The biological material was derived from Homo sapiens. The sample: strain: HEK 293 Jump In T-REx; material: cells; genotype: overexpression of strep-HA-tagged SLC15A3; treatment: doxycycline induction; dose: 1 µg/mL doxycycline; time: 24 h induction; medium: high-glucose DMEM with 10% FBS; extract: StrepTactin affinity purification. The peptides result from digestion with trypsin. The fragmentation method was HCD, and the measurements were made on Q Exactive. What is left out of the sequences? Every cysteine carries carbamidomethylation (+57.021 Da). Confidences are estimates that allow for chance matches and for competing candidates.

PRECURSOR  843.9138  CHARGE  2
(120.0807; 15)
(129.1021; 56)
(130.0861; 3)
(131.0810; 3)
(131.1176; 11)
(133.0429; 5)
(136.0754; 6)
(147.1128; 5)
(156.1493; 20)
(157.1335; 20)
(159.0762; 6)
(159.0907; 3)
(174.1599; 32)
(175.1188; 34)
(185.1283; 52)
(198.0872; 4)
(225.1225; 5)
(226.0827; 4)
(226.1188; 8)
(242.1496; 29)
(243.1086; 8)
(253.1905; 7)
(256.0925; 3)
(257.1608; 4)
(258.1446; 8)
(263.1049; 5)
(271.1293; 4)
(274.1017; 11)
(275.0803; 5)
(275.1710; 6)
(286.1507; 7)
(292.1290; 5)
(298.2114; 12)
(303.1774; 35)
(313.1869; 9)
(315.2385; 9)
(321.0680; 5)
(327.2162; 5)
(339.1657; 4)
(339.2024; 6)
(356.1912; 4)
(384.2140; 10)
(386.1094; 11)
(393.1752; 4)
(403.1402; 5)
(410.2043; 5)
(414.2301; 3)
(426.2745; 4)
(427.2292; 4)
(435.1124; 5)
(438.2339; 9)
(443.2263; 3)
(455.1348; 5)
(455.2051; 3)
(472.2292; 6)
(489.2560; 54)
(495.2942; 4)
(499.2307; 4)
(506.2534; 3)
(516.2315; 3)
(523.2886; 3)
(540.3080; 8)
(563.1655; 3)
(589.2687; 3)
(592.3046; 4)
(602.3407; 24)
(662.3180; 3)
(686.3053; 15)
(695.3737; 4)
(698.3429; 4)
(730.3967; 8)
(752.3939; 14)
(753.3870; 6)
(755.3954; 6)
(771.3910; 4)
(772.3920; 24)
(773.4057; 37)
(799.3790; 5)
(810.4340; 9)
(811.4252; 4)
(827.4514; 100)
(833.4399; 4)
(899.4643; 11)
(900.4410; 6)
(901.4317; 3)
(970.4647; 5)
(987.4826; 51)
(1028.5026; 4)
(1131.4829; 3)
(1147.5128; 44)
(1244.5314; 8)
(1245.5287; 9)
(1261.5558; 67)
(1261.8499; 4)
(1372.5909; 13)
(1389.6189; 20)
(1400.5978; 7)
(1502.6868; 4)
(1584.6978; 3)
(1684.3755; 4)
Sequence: LALQNCCPQLWQR
Confidence: 99%
Modified residues: only the fixed ones
Chemical formula: C72H115N23O20S2
Precursor mass error: +0.0 ppm
Source protein: Solute carrier family 15 member 3 (SLC15A3, Q8IY34)
Position in protein: 267-279
Taxon: Homo sapiens
Precursor neutral mass: 1685.813 Da
Order not shown by the fragments: L1-A2
Assigned peaks: 133.04 imm C(cam), 157.13 a2, 159.09 imm W, 175.12 y1, 185.13 b2, 226.12 internal PQ, 242.15 internal LQ, 243.11 internal QN, 275.08 internal NC, 286.15 y2-17, 298.21 b3, 303.18 y2, 313.19 internal ALQ, 321.07 internal CC, 339.20 internal PQL, 356.19 internal LQN, 403.14 internal QNC, 414.23 y6(2+), 426.27 b4, 427.23 internal ALQN, 435.11 internal NCC, 472.23 y3-17, 489.26 y3, 499.23 internal CPQL, 523.29 b5-17, 540.31 b5, 563.17 internal QNCC, 602.34 y4, 730.40 y5, 827.45 y6, 970.46 y7-17, 987.48 y7, 1147.51 y8, 1244.53 y9-17, 1245.53 y9-17 isotope, 1261.56 y9, 1372.59 y10-17, 1389.62 y10, 1502.69 y11